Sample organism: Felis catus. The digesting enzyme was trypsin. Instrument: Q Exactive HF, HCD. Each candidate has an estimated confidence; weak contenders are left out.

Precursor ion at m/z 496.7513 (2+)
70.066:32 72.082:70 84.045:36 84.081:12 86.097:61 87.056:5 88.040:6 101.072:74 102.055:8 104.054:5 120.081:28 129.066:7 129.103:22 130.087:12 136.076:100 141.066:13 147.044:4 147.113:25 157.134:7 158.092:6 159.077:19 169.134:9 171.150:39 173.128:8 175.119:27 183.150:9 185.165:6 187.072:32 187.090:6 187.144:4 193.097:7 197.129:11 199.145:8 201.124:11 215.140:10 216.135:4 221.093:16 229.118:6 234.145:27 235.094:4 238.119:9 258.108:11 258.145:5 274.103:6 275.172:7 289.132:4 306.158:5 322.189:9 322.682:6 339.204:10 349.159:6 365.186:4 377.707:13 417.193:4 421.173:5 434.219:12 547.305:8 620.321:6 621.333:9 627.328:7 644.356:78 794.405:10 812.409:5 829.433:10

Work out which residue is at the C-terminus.
Arginine (R).

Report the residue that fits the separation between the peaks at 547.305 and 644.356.
The gap equals 97.051 and corresponds to proline (P), which has a residue mass of 97.053.

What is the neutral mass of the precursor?
991.488 Da, obtained as 2 × (m/z − 1.00728).

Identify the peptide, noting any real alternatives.
YGQPIQMR, probability 99%

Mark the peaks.
imm P (70.066), imm Q-NH3 (84.045), imm L/I (86.097), imm Q (101.072), imm M (104.054), imm Y (136.076), y1-NH3 (158.092), y1 (175.119), a2 (193.097), b2 (221.093), y2-NH3 (289.132), y2 (306.158), y5^2+ (322.682), internal QPI (339.204), y3-NH3 (417.193), y3 (434.219), y4 (547.305), y5-NH3 (627.328), y5 (644.356), y7-NH3 (812.409), y7 (829.433)

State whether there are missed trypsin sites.
Zero.

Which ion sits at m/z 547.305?
m/z 547.305 is assigned as y4, that is, the last 4 residues (IQMR), charge 1+.

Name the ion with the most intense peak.
mz=136.076; ion=imm Y; description=the immonium ion of tyrosine